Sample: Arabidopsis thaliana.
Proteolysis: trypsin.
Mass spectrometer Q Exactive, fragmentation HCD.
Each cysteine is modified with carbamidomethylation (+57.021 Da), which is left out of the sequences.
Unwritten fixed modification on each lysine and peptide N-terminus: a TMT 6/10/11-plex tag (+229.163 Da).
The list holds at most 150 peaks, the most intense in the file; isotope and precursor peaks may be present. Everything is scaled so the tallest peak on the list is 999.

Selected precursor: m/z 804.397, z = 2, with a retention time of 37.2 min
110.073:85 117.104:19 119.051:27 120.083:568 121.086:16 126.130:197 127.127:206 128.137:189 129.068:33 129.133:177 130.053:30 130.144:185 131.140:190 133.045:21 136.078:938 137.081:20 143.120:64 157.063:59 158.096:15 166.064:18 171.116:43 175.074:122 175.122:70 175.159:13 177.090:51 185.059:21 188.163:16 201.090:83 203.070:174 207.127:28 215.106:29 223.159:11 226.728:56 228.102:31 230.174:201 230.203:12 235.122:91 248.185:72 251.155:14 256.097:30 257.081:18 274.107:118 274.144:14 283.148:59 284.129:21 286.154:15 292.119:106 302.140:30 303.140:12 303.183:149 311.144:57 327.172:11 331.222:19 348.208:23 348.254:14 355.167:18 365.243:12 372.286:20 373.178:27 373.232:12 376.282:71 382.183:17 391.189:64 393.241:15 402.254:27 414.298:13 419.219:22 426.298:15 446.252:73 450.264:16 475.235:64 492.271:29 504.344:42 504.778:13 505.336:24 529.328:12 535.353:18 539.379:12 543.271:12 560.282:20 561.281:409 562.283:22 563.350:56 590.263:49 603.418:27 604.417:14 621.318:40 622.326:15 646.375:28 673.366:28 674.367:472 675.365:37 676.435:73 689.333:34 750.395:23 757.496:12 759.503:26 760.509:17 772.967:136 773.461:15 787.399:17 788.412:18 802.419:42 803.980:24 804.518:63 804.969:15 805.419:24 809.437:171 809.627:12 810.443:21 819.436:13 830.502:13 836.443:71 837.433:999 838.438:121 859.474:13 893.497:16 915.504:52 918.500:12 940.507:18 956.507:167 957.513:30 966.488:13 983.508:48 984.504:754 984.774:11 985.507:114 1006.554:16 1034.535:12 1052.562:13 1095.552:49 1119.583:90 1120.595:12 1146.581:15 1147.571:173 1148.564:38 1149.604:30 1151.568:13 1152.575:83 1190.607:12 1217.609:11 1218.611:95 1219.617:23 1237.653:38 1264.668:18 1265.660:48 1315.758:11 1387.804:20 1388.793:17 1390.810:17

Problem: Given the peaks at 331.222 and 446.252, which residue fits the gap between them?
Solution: Spacing 115.030 -> aspartate (D), residue mass 115.027.

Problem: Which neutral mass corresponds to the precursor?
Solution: Mass (neutral) 1606.779 Da, computed as (m/z − 1.00728) × 2.

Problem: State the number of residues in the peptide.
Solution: Residues: 12.

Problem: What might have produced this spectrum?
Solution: TDDLYFYAVNSA [99%]

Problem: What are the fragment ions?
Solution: 177.09 is y2 +SA, 331.22 is b1 +T, 446.25 is b2 +D, 561.28 is b3 +D, 674.37 is b4 +L, 837.43 is b5 +Y, 984.50 is b6 +F, 1147.57 is b7 +Y, 1218.61 is b8 +A, 274.11 is y3-NH3, 373.18 is y4-NH3, 543.27 is b3-H2O, 966.49 is b6-H2O, 646.38 is a4, 809.44 is a5, 956.51 is a6, 1119.58 is a7, 1190.61 is a8, 143.12 is AV-CO internal, 171.12 is AV internal, 283.15 is YF-CO internal, 311.14 is YF internal, 382.18 is FYA internal, 120.08 is F immonium, 136.08 is Y immonium, 230.17 is tag ion, 126.13 is reporter, 127.13 is reporter, 128.14 is reporter, 129.13 is reporter, 130.14 is reporter, 131.14 is reporter, 121.09 is F immonium M+1, 137.08 is Y immonium M+1, 562.28 is b3 M+1, 675.37 is b4 M+1, 810.44 is a5 M+1, 838.44 is b5 M+1, 957.51 is a6 M+1, 985.51 is b6 M+1, 1120.60 is a7 M+1, 1148.56 is b7 M+1, 1219.62 is b8 M+1

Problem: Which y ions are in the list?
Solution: y2.